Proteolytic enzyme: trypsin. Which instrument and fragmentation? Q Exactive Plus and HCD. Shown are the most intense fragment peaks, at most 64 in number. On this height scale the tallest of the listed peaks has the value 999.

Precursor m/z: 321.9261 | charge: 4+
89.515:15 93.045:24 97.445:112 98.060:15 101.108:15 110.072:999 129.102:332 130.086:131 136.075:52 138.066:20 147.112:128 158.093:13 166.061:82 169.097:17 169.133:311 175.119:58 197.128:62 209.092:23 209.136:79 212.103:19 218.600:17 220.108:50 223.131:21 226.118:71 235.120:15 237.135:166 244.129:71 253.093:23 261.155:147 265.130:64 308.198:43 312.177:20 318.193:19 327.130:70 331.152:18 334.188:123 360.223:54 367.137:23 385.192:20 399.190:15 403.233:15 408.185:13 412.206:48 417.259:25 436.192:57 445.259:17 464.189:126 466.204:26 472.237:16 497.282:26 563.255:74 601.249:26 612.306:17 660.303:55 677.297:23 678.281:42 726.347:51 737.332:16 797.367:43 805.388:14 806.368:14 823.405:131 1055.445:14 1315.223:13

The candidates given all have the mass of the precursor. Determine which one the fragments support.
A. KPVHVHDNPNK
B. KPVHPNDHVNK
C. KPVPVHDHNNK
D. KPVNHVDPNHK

KPVHPNDHVNK, choice B. Tally of matched b and y ions: 4 for A, 8 for B, 2 for C and 1 for D.

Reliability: 0.99
What each peak is: imm H 110.072 | y1-H2O 129.102 | int(PV-CO) 169.133 | int(VH) 237.135 | y2 261.155 | y7 823.405 | y1-NH3 130.086 | y1 147.112 | int(HPND) 464.189 | int(PVH) 334.188 | int(PNDHV) 563.255 | y2-NH3 244.129 | int(PND) 327.130 | int(PV) 197.128 | y3 360.223 | y6 726.347 | y7(2+) 412.206 | b3-NH3 308.198 | y4 497.282 | int(NDHV) 466.204 | int(NDH) 367.137 | int(DH) 253.093 | int(PNDHVN) 677.297 | b4-NH3(2+) 223.131 | int(PN) 212.103 | b4-NH3 445.259 | y5 612.306 | int(HP) 235.120 | a1 101.108 | y7-H2O 805.388